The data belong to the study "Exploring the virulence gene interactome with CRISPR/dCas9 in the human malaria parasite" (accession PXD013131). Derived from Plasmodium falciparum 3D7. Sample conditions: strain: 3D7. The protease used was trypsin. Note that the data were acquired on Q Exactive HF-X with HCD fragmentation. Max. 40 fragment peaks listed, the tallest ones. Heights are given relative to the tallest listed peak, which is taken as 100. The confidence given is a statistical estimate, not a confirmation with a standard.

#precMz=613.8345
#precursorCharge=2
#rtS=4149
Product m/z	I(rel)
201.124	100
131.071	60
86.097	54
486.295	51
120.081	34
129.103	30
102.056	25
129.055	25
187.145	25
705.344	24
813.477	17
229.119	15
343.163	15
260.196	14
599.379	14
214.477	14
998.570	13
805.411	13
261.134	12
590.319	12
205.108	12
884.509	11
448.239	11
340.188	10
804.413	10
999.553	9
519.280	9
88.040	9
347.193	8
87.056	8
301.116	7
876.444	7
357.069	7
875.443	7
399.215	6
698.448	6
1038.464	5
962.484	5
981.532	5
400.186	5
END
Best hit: DINADVLPEIK, almost certain, 99%
Mods: none | Calculated monoisotopic mass: 1225.6554 Da | Precursor mass error: -0.8 ppm | Matched intensity: 55% | Bond coverage: 7 of 10 | Source protein: Glideosome associated protein with multiple membrane spans 2 (PF3D7_0423500, Q8IFN1) | Residues: 274-284
Interpreted peaks: {"260.196": "y2 +IK", "486.295": "y4 +PE", "599.379": "y5 +L", "698.448": "y6 +V", "813.477": "y7 +D", "884.509": "y8 +A", "229.119": "b2 +DI", "343.163": "b3 +N", "129.103": "y1-H2O", "981.532": "y9-NH3", "88.040": "a1", "201.124": "a2", "301.116": "internal NAD", "340.188": "internal LPE", "400.186": "internal NADV", "86.097": "Imm-L/I", "87.056": "Imm-N", "102.056": "Imm-E"}
Probably co-isolated: TLKGETTTEAVDAATAEK (3+), giving y3 347.193, y4 448.239, y5 519.280, y6 590.319, y7 705.344, y8 804.413